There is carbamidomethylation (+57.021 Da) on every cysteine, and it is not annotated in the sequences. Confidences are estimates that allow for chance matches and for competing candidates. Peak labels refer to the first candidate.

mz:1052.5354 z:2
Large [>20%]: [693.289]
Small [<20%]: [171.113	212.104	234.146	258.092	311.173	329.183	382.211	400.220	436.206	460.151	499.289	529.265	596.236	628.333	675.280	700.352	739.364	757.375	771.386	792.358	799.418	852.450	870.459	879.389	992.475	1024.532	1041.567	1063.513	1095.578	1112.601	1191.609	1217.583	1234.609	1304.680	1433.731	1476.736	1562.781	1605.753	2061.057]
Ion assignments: 693.29 -> y6, 1063.51 -> y10, 879.39 -> y8, 992.48 -> y9, 792.36 -> y7, 870.46 -> b9, 460.15 -> int PCSD, 400.22 -> b5, 757.38 -> b8, 1234.61 -> y11, 382.21 -> b5-H2O, 436.21 -> y4, 675.28 -> y6-H2O, 311.17 -> b4-H2O, 499.29 -> b6, 1024.53 -> b10-NH3, 1217.58 -> y11-NH3, 329.18 -> b4, 234.15 -> y2, 1112.60 -> b11, 1041.57 -> b10, 171.11 -> b2, 1095.58 -> b11-NH3, 852.45 -> b9-H2O, 1476.74 -> y13, 628.33 -> b7, 739.36 -> b8-H2O, 596.24 -> y5, 258.09 -> int PC
ID: AVASAVEELK[Carbamyl]ALSVPCSDSK [good]
Modifications: carbamylation on K10 | Mass error: +2.1 ppm | Intensity explained: 89% | Bond coverage: 15 of 19 | Stretches of unproven order: A1-V2, A3-S4, S17-D18, S19-K20

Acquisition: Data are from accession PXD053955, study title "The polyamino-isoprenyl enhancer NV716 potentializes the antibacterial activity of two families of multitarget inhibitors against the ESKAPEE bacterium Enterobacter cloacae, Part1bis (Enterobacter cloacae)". Organism: Enterobacter cloacae. Sample conditions: strain: ATCC 23355; material: cell lysate; extract: streptavidin enrichment of click-labelled proteins. The sample was digested using trypsin. The instrument was Q Exactive Plus. Charge deconvolution was applied to those fragments whose charge was readable.